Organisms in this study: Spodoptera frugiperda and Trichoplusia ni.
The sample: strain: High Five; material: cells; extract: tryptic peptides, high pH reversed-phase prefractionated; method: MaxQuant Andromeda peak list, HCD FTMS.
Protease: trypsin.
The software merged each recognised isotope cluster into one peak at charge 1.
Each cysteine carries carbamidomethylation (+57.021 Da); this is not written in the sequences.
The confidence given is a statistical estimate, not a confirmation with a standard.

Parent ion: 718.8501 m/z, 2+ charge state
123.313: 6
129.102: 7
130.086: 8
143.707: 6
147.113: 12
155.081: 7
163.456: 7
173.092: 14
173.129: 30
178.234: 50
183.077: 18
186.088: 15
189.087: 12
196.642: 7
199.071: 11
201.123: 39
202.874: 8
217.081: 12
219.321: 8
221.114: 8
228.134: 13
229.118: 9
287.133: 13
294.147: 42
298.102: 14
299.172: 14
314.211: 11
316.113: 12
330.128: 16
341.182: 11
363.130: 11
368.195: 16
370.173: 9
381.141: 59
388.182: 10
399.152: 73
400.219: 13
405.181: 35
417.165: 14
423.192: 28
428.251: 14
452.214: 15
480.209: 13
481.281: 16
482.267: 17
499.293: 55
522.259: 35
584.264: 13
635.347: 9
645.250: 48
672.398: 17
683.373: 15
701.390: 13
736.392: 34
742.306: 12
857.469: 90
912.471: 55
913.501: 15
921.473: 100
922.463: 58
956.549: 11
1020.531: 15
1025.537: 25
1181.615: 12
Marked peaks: y1 = 147.113, y2 = 294.147, y3 = 423.192, y4 = 522.259, y5 = 635.347, y6 = 736.392, y8 = 921.473, y9 = 1020.531, b3 = 316.113, b4 = 417.165, y1-H2O = 129.102, y1-NH3 = 130.086, y3-H2O = 405.181, y6-CH4SO = 672.398, y8-CH4SO = 857.469, y9-CH4SO = 956.549, b2-H2O = 183.077, b3-H2O = 298.102, b4-H2O = 399.152, a2 = 173.092, internal GQT = 287.133, internal TLV = 314.211, internal GQTL = 400.219
Peptide call: EADTVGQTLVEM[Oxidation]K [high, 99%]
Formula: C59H101N15O24S; Monoisotopic mass: 1435.6865 Da; Bond coverage: 9 of 12; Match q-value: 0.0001; Protein: Spectrin beta chain, non-erythrocytic 1 isoform X1 (LOC113507246, A0A7E5WZP3); Position in protein: 549-561; Protein's organism: Trichoplusia ni; Measured neutral mass: 1435.686 Da; Order taken from the database: E1-D3, G6-Q7